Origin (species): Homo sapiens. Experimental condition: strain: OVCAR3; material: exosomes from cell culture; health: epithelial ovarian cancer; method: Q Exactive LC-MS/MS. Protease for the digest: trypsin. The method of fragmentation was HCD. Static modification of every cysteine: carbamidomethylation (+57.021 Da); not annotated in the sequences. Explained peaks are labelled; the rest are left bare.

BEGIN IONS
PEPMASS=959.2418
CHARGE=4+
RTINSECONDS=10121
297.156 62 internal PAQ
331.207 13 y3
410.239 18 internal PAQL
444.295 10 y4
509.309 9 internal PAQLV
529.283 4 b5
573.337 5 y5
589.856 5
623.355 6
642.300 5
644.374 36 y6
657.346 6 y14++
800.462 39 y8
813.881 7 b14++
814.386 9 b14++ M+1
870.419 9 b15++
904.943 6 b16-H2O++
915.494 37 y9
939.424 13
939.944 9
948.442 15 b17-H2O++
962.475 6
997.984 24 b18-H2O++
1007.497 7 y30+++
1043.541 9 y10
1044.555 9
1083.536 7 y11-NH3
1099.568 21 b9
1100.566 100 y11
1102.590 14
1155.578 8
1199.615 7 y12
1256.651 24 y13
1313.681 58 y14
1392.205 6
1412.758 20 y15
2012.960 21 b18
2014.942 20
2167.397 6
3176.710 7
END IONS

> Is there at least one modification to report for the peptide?
No, none to report.

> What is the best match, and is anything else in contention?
{"LAASWWVERPEDGELSSVPAQLVGGVGQDGVAELGVR": "99%"}